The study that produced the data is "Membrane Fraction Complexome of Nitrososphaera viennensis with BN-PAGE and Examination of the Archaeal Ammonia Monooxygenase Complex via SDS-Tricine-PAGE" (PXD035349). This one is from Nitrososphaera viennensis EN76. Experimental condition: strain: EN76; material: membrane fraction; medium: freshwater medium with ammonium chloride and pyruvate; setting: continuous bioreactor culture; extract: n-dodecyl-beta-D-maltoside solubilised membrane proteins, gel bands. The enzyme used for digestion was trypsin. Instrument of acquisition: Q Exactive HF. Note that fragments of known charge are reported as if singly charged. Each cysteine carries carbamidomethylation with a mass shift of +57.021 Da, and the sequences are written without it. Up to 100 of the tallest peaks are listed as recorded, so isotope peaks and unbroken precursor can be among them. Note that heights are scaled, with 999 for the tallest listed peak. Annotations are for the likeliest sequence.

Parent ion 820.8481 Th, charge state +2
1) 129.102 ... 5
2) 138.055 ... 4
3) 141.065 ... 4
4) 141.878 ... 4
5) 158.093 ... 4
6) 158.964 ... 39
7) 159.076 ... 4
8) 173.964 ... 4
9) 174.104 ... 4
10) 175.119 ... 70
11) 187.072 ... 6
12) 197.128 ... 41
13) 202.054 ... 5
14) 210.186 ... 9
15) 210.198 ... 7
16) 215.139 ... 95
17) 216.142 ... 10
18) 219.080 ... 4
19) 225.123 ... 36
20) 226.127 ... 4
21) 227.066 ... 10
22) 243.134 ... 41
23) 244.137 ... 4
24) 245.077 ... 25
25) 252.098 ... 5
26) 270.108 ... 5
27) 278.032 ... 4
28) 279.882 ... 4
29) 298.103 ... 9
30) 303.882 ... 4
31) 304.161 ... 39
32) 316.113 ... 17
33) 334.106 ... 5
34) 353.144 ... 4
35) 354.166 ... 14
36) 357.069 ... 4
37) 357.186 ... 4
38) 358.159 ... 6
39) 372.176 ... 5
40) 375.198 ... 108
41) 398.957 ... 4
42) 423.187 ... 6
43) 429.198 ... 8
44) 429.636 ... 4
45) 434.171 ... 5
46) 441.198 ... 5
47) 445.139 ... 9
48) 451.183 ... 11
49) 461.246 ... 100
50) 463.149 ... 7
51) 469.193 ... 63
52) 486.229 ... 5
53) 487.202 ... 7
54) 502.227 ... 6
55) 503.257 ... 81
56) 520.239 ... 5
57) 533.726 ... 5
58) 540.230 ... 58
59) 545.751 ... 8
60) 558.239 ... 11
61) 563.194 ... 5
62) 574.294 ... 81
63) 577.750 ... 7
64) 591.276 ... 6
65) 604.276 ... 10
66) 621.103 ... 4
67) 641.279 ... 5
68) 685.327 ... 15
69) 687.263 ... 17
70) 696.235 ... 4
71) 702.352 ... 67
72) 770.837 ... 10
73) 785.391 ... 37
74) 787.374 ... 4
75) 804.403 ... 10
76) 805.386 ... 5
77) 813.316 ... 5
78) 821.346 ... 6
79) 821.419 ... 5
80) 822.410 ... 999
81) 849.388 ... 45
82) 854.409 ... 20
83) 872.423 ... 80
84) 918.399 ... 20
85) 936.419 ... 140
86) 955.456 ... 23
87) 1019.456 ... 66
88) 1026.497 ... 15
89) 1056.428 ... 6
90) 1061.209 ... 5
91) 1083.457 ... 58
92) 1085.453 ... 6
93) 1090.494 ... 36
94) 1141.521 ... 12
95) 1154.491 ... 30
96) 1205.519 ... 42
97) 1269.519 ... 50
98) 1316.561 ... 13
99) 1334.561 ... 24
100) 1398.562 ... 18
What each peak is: [(158.093, "y1-NH3"), (159.076, "int. DA-CO"), (175.119, "y1"), (187.072, "int. DA"), (215.139, "a2"), (216.142, "a2 iso1"), (219.080, "int. AM(ox)"), (225.123, "b2-H2O"), (226.127, "b2-H2O iso1"), (227.066, "int. ED-H2O"), (243.134, "b2"), (244.137, "b2 iso1"), (245.077, "int. ED"), (298.103, "int. EDA-H2O"), (304.161, "y2"), (316.113, "int. EDA"), (334.106, "int. DAM(ox)"), (354.166, "b3-H2O"), (357.186, "y3-H2O"), (358.159, "int. LED"), (372.176, "b3"), (375.198, "y3"), (429.198, "int. LEDA"), (434.171, "int. SM(ox)QA"), (463.149, "int. EDAM(ox)"), (469.193, "b4-H2O"), (486.229, "y4-NH3"), (487.202, "b4"), (503.257, "y4"), (540.230, "b5-H2O"), (545.751, "y10-CH4SO^2"), (558.239, "b5"), (574.294, "y5"), (577.750, "y10^2"), (641.279, "b6-CH4SO"), (685.327, "y6-NH3"), (687.263, "b6-H2O"), (702.352, "y6"), (785.391, "y7-CH4SO"), (849.388, "y7"), (872.423, "y8-CH4SO"), (936.419, "y8"), (1019.456, "y9-CH4SO"), (1083.457, "y9"), (1090.494, "y10-CH4SO"), (1154.491, "y10"), (1205.519, "y11-CH4SO"), (1269.519, "y11"), (1334.561, "y12-CH4SO"), (1398.562, "y12")]
Candidate: ELEDAM(ox)SM(ox)QAQAER
Probability: 0.99
Lower-ranked matches: n/a
Mods: oxidation on M6 and oxidation on M8
Calculated mass: 1639.6818 Da
Error: -0.1 ppm
Bond coverage: 12 of 13
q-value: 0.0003
Protein match: Stomatin-like protein (NVIE_014050, A0A060HG84)
Protein's organism: Nitrososphaera viennensis
Precursor neutral mass: 1639.682 Da